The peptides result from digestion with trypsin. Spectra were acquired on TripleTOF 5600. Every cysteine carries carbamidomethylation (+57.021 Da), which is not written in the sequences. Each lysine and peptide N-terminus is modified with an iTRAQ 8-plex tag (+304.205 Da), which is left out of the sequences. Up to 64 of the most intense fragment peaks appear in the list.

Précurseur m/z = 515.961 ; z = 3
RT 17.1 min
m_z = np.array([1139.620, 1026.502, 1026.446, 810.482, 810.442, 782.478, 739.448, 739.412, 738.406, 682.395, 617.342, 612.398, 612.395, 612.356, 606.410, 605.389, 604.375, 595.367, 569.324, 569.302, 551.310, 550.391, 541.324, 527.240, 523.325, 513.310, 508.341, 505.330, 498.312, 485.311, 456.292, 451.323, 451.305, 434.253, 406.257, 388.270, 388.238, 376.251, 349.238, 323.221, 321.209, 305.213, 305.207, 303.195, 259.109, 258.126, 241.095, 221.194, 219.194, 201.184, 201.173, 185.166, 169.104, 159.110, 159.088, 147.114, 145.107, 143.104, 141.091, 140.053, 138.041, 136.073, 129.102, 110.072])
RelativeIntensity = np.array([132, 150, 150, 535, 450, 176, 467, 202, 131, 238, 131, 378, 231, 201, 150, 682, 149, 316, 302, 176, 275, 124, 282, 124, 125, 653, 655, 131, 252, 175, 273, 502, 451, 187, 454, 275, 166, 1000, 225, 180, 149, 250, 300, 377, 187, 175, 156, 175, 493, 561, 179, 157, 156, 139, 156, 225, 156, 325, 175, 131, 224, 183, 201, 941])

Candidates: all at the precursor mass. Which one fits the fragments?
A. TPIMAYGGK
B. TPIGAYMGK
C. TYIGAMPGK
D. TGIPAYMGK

Candidate C.

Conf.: very high
Annotated peaks: y3^2 (303.195) | intact tag (305.213) | b1 (406.257) | y1 (451.323) | y2 (508.341) | a2 (541.324) | b2-H2O (551.310) | b2 (569.324) | y3 (605.389) | b3 (682.395) | b5 (810.482)